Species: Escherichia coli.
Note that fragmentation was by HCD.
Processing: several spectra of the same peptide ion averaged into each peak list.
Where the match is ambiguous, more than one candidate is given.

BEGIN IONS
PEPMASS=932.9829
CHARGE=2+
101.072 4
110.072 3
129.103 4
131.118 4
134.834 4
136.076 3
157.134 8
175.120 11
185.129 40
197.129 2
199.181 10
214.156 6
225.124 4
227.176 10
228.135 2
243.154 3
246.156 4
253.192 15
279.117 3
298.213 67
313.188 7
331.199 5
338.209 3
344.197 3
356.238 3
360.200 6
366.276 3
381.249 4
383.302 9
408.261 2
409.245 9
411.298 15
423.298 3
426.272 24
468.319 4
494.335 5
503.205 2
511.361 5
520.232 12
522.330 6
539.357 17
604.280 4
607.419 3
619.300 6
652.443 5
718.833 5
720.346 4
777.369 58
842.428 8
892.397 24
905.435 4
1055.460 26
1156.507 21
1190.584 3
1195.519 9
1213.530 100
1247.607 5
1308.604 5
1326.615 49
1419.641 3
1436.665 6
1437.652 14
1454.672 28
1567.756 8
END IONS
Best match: LAIIQLGTYDGTVC(cam)NAR
Reliability: very strong, 99%
Other candidates: none close
Elemental formula: C80H133N23O26S
Theoretical neutral mass: 1863.9513 Da
Matched intensity: 83%
Residues the ladder does not order: L1-A2
Identified fragments: 101.072 = Imm-Q, 136.076 = Imm-Y, 157.134 = a2, 175.120 = y1, 185.129 = b2, 199.181 = int II-28, 227.176 = int II, 246.156 = y2, 298.213 = b3, 360.200 = y3, 383.302 = a4, 411.298 = b4, 426.272 = int AIIQ, 468.319 = int IIQL, 503.205 = y4-17, 511.361 = a5, 520.232 = y4, 522.330 = b5-17, 539.357 = b5, 619.300 = y5, 652.443 = b6, 718.833 = y13-18(2+), 720.346 = y6, 777.369 = y7, 892.397 = y8, 1055.460 = y9, 1156.507 = y10, 1195.519 = y11-18, 1213.530 = y11, 1308.604 = y12-18, 1326.615 = y12, 1436.665 = y13-18, 1437.652 = y13-17, 1454.672 = y13, 1567.756 = y14